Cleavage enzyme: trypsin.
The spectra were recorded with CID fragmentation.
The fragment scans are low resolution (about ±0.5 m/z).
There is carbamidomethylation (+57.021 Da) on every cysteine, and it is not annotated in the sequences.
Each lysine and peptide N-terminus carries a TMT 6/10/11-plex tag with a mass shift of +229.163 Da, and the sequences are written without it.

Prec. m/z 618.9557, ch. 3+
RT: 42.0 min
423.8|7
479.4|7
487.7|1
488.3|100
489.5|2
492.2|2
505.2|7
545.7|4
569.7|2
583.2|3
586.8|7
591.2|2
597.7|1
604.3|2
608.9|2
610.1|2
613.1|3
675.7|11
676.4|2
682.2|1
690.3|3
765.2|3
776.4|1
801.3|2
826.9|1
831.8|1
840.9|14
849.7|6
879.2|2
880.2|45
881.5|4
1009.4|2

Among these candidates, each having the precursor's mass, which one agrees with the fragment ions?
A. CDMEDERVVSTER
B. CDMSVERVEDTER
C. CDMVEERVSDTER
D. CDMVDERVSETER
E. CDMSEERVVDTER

A, CDMEDERVVSTER. Matches (b and y ions) = 16 for A, 6 for B, 5 for C, 5 for D and 6 for E.

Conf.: near certain
Peaks accounted for:
  690.3 y6
  423.8 y7++
  488.3 y8++
  545.7 y9++
  675.7 y11++
  765.2 b4
  880.2 b5
  583.2 b7++
  840.9 b12++
  613.1 p-H2O+++